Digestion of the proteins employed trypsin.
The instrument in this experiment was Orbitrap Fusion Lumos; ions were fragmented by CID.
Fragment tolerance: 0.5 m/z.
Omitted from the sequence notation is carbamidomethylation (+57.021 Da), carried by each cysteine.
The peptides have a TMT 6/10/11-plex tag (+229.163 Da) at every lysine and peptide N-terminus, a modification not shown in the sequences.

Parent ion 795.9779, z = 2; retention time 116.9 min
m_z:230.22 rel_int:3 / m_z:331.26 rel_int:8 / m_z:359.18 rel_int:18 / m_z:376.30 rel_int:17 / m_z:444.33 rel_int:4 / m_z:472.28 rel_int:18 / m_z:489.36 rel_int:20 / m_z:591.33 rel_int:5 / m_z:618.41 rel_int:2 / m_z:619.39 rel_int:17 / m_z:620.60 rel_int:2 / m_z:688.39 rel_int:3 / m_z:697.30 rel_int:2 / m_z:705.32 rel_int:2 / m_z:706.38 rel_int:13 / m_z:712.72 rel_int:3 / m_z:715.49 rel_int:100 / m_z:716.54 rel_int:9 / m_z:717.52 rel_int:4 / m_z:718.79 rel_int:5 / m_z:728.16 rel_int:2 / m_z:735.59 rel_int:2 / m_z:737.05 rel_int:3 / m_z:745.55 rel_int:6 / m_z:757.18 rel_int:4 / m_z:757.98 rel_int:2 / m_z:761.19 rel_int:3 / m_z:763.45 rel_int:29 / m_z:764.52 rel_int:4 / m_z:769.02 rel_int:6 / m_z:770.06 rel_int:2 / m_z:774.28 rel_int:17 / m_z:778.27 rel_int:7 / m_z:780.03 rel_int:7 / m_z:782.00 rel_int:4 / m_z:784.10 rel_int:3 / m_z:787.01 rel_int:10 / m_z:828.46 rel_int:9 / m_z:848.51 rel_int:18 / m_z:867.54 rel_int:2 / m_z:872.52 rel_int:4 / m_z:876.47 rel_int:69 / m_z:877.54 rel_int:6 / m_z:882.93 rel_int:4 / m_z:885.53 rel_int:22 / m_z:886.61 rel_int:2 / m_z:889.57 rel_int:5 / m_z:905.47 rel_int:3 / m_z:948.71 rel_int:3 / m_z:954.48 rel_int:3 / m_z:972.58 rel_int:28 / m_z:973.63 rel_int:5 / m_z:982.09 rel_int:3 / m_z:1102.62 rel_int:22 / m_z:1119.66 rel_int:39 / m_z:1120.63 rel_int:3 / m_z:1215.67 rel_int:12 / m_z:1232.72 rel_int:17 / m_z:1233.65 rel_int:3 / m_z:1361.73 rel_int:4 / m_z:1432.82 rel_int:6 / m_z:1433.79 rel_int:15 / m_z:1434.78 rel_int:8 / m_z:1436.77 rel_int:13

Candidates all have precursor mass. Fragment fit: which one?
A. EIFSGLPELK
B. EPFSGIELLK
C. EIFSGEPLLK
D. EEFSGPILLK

Answer: A
Count of matched b and y ions: 17 for A, 6 for B, 14 for C and 8 for D.

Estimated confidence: almost certain, 99%
Labelled peaks:
* 331.26 = a_1
* 359.18 = b_1
* 376.30 = y_1
* 444.33 = a_2
* 472.28 = b_2
* 489.36 = y_2
* 591.33 = a_3
* 618.41 = y_3
* 619.39 = b_3
* 688.39 = b_4-H2O
* 706.38 = b_4
* 715.49 = y_4
* 716.54 = y_4 13C
* 763.45 = b_5
* 764.52 = b_5 13C
* 787.01 = precursor-H2O^2
* 828.46 = y_5
* 848.51 = a_6
* 867.54 = y_6-H2O
* 876.47 = b_6
* 877.54 = b_6 13C
* 885.53 = y_6
* 886.61 = y_6 13C
* 954.48 = y_7-H2O
* 972.58 = y_7
* 1102.62 = b_8
* 1119.66 = y_8
* 1120.63 = y_8 13C
* 1215.67 = b_9
* 1232.72 = y_9
* 1233.65 = y_9 13C